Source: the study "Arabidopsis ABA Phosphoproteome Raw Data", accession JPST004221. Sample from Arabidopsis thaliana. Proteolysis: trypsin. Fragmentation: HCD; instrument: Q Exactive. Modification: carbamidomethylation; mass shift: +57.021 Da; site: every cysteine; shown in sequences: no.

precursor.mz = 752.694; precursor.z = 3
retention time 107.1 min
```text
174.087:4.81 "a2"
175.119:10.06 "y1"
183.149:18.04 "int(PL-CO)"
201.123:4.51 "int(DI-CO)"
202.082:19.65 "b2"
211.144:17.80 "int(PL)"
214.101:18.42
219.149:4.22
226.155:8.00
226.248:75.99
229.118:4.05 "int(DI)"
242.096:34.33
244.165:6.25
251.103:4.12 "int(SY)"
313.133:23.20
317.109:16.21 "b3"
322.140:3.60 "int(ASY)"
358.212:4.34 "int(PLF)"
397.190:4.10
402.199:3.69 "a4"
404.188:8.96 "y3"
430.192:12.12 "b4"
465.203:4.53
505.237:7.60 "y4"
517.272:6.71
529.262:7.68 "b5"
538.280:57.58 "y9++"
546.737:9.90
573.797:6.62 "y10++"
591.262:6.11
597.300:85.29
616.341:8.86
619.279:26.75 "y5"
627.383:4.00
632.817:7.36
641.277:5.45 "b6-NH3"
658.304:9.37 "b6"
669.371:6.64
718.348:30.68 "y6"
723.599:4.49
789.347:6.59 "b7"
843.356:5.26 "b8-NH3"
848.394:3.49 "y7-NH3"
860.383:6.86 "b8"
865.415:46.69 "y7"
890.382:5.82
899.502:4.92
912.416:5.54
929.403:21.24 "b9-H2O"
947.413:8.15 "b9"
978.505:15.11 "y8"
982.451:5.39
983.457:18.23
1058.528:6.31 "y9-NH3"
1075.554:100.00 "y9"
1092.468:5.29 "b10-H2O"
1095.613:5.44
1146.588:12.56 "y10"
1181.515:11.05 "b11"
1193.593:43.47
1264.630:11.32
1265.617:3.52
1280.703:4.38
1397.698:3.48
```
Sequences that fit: {"NSDIVEMASYAPLFVNTNDR": "almost certain, 99%"}
Mods: none
Molecular formula: C97H150N26O34S
Backbone bonds with an ion: 17 of 19
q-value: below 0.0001
Order taken from the database: N1-S2, N18-D19